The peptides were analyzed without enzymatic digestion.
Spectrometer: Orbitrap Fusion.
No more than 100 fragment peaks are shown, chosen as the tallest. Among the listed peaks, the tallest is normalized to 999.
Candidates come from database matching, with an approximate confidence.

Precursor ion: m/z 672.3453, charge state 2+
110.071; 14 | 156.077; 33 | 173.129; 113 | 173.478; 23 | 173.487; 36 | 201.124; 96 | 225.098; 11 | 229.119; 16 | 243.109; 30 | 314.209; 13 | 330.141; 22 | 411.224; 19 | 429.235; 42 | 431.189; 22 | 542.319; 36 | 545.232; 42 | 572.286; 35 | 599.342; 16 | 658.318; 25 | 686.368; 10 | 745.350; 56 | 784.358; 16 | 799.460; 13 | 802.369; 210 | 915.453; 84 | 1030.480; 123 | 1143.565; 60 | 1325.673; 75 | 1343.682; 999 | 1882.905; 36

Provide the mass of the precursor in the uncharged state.
From (m/z − 1.00728) × 2 we get 1342.676 Da.

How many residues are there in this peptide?
Residue count: 13.

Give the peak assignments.
110.071 (imm(H)); 156.077 (y1); 173.129 (a2); 201.124 (b2); 225.098 (y2-18); 229.119 (LD internal); 243.109 (y2); 314.209 (b3); 330.141 (y3); 411.224 (b4-18); 429.235 (b4); 431.189 (y4); 542.319 (b5); 545.232 (y5); 572.286 (y11^2+); 599.342 (b6); 658.318 (y6); 686.368 (b7); 745.350 (y7); 784.358 (y8-18); 799.460 (b8); 802.369 (y8); 915.453 (y9); 1030.480 (y10); 1143.565 (y11); 1343.682 (precursor)

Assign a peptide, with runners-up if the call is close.
* SLLDLGSLNTSSH (high, 99%)

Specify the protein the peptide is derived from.
Histone-lysine N-methyltransferase 2A (KMT2A, Q03164), residues 3267 to 3279.

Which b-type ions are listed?
b2, b3, b4, b5, b6, b7 and b8.

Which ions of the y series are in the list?
y1, y2, y3, y4, y5, y6, y7, y8, y9, y10 and y11.

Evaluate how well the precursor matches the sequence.
The computed m/z is 672.3437; the error is therefore +2.4 ppm.